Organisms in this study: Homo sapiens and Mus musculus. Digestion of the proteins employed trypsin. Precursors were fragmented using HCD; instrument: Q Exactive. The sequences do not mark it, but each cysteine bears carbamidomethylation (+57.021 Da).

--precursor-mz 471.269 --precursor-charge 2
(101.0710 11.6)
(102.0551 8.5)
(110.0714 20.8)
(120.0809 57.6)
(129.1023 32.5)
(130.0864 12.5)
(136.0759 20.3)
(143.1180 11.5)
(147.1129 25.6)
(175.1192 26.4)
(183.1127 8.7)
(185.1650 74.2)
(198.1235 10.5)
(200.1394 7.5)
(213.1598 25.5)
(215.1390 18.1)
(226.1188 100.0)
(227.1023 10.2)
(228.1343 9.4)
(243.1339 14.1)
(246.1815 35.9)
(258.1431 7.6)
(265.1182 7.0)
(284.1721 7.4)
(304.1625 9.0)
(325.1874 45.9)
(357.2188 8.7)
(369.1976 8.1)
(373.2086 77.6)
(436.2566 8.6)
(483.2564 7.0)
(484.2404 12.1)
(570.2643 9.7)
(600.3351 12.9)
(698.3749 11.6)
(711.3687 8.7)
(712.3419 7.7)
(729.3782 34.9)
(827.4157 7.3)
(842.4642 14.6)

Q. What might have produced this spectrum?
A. VLEVQPEK 0.99

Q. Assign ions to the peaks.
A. imm Q 101.0710, imm E 102.0551, y1-H2O 129.1023, y1-NH3 130.0864, y1 147.1129, a2 185.1650, b2 213.1598, y2-H2O 258.1431, VQP internal 325.1874, y3 373.2086, y4-H2O 483.2564, y4-NH3 484.2404, y5 600.3351, y6-H2O 711.3687, y6 729.3782, y7 842.4642

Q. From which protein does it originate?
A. Pumilio homolog 3 (PUM3, Q15397, Homo sapiens), residues 294 to 301.

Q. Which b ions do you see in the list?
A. b2.